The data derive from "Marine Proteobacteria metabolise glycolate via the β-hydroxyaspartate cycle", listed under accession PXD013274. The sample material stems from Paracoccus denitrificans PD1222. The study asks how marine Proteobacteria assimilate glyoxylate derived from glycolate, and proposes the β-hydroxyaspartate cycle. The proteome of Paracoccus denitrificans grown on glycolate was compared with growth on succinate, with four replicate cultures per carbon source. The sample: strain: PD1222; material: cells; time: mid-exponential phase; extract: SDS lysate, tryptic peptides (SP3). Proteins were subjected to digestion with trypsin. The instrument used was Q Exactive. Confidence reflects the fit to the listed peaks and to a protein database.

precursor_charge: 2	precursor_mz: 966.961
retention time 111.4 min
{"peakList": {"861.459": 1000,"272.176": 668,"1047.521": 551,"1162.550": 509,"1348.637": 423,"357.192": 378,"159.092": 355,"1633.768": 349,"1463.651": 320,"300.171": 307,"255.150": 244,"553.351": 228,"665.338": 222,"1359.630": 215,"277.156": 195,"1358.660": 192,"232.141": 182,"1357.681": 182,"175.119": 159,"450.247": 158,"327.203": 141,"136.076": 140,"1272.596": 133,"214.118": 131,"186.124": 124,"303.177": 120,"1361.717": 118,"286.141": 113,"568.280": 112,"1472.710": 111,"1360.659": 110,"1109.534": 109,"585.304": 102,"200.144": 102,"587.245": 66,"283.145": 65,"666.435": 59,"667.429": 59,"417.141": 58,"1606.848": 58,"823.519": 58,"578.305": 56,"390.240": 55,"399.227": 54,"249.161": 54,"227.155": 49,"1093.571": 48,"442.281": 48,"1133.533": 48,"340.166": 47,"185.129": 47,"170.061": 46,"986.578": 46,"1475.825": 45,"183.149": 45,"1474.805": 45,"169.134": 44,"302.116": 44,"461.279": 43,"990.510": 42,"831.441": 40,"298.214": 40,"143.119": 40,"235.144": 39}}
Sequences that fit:
* WLGLDWDGEPVSQFAGR, probability 90%
Modified residues: none
Elemental formula: C89H125N23O26
Intensity explained: 62%
Bonds covered: 14 of 16
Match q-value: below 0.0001
Source protein: Glutamate--tRNA ligase 2 (gltX2, A1B8E0)
Position in protein: 67-83
Peak identities: {"y1": 175.119, "y2": 232.141, "y3": 303.177, "y4": 450.247, "y5": 578.305, "y6": 665.338, "y8": 861.459, "y9": 990.510, "y10": 1047.521, "y11": 1162.550, "y12": 1348.637, "y13": 1463.651, "y15": 1633.768, "b2": 300.171, "b3": 357.192, "b5": 585.304, "a2": 272.176, "internal GLD": 286.141, "internal DW": 302.116, "internal LGLD": 399.227, "internal DWD": 417.141, "imm. W": 159.092}